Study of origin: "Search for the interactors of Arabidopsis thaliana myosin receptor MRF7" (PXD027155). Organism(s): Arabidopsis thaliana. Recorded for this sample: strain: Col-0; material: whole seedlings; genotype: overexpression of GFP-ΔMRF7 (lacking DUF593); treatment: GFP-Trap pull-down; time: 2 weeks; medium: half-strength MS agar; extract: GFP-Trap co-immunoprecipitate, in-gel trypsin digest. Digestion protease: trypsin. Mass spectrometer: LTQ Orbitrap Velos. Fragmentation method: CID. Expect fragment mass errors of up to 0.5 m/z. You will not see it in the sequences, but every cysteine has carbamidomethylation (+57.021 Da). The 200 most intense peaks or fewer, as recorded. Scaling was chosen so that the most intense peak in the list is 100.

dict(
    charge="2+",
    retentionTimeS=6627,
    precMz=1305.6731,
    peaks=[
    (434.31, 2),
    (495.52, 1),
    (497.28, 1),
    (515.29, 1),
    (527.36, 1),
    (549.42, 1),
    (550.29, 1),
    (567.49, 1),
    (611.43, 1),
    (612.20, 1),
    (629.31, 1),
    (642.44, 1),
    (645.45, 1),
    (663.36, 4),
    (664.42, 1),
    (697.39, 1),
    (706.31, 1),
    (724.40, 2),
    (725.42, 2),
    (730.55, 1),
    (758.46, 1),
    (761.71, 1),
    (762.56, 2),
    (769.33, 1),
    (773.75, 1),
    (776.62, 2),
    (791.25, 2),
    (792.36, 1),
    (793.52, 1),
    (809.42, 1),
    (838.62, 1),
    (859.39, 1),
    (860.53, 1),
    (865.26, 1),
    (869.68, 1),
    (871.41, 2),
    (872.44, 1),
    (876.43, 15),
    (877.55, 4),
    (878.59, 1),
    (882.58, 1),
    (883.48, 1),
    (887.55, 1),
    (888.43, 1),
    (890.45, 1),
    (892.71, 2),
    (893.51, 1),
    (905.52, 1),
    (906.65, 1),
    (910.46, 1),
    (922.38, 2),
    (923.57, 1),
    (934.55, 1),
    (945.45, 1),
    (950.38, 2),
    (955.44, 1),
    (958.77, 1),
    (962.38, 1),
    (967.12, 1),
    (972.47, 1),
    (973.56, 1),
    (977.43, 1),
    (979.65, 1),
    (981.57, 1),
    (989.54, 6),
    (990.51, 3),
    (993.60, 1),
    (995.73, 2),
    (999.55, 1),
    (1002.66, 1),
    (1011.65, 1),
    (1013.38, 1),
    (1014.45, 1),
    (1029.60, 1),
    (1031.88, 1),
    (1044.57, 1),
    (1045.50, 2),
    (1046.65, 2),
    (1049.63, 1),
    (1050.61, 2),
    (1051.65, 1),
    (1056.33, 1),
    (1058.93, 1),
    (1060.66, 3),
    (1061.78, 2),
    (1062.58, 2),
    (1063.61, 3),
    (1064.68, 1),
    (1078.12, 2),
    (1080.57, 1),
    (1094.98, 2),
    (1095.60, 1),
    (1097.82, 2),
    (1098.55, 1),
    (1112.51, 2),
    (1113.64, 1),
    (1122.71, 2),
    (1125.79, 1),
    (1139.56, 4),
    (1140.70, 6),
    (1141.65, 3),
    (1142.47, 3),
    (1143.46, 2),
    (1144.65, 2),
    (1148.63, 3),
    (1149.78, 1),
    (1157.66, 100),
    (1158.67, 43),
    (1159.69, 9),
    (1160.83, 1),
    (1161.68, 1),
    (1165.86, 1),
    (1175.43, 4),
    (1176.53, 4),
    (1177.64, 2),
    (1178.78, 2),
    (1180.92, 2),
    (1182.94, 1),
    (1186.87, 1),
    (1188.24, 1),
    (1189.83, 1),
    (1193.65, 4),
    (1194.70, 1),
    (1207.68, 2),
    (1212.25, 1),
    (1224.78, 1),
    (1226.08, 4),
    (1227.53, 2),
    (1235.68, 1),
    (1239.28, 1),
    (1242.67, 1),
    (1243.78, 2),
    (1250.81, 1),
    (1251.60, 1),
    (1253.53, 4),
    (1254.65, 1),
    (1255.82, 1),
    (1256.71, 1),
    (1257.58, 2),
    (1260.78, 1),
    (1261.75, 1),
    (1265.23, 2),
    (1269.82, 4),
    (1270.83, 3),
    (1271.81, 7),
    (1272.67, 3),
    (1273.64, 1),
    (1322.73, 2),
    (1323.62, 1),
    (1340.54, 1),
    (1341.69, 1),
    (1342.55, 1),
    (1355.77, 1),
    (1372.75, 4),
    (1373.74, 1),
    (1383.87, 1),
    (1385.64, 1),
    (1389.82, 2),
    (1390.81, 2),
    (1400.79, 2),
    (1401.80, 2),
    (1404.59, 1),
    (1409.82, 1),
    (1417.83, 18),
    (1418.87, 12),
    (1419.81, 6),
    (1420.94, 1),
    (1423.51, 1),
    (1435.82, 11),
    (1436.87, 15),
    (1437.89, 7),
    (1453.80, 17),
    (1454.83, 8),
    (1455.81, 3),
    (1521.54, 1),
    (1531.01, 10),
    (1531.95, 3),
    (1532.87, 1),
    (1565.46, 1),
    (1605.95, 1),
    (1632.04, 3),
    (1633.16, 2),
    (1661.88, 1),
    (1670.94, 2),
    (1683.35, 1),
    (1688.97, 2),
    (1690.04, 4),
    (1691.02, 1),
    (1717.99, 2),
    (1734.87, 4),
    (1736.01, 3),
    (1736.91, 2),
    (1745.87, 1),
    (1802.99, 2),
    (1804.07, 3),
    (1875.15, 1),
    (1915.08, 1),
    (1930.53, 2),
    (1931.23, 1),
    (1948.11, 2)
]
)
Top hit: LYQM(+15.99)QQNGTLLFPAINVNDSVTK - 0.75; alternatively LYQM(+15.99)QQNGTLFLPAINVNDSVTK - 0.25
The peaks leave doubt about the order of one residue pair.
Measured neutral mass: 2609.332 Da
Peak identities, taking the likeliest candidate:
| m/z | ion |
|---|---|
| 434.31 | y4 |
| 876.43 | y8 |
| 989.54 | y9 |
| 1060.66 | y10 |
| 1157.66 | y11 |
| 1417.83 | y13 |
| 1531.01 | y14 |
| 1632.04 | y15 |
| 1688.97 | y16 |
| 1802.99 | y17 |
| 1193.65 | b10 |
| 1453.80 | b12 |
| 1734.87 | b15 |
| 1139.56 | y11-H2O |
| 1140.70 | y11-NH3 |
| 1062.58 | b9-H2O |
| 1063.61 | b9-NH3 |
| 1176.53 | b10-NH3 |
| 1435.82 | b12-H2O |
| 1436.87 | b12-NH3 |
| 877.55 | y8+i |
| 990.51 | y9+i |
| 1061.78 | y10+i |
| 1064.68 | b9-NH3+i |
| 1141.65 | y11-NH3+i |
| 1158.67 | y11+i |
| 1177.64 | b10-NH3+i |
| 1194.70 | b10+i |
| 1418.87 | y13+i |
| 1437.89 | b12-NH3+i |
| 1454.83 | b12+i |
| 1531.95 | y14+i |
| 1633.16 | y15+i |
| 1736.01 | b15+i |
| 1804.07 | y17+i |